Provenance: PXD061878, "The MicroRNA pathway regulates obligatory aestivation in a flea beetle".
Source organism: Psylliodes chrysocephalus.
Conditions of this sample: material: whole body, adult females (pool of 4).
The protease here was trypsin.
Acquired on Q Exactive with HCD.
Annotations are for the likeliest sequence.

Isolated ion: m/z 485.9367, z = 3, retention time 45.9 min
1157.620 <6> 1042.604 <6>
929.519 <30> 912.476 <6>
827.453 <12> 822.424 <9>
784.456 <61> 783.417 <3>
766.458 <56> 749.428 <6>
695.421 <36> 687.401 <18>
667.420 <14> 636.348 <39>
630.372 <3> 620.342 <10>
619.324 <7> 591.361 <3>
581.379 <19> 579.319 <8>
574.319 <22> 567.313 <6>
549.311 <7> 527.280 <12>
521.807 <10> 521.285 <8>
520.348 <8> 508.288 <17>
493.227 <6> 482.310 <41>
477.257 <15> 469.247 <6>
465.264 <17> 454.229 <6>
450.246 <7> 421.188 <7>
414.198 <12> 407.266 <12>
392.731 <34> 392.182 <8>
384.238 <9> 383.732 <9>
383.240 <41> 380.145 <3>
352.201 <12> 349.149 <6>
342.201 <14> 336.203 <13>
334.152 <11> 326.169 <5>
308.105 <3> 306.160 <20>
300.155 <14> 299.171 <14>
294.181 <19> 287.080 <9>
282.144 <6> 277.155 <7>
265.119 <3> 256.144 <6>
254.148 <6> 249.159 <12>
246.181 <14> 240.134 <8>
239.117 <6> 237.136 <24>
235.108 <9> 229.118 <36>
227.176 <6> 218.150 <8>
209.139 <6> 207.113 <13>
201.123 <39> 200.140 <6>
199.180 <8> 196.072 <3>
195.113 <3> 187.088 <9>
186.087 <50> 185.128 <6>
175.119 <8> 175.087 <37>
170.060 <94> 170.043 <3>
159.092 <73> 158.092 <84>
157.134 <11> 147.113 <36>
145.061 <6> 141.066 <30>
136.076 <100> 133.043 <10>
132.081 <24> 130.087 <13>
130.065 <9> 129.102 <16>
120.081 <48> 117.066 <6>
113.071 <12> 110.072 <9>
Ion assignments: 147.113 (y1 +K), 246.181 (y2 +V), 383.240 (y3 +H), 482.310 (y4 +V), 581.379 (y5 +V), 695.421 (y6 +N), 766.458 (y7 +A), 383.732 (y7++), 929.519 (y8 +Y), 465.264 (y8++), 1042.604 (y9 +L), 521.807 (y9++), 579.319 (y10++ +D), 186.087 (b2 +NA), 299.171 (b3 +L), 414.198 (b4 +D), 527.280 (b5 +L), 129.102 (y1-H2O), 130.087 (y1-NH3), 749.428 (y7-NH3), 282.144 (b3-NH3), 158.092 (a2), 300.155 (ALD internal), 336.203 (VVH internal), 342.201 (LDL internal), 349.149 (YAN internal), 392.182 (DLY internal), 450.246 (NVVH internal), 110.072 (immonium H), 136.076 (immonium Y)
Rank 1: NALDLYANVVHVK
Certainty: 0.99
Formula: C66H106N18O19 | Monoisotopic mass: 1454.7882 Da | Cleavages seen: 11 of 12 | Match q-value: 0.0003 | Source protein: Isopropylmalate dehydrogenase-like domain-containing protein (PSYICH_LOCUS6603, A0A9P0CSI2) | Protein's organism: Psylliodes chrysocephalus | Precursor neutral mass: 1454.788 Da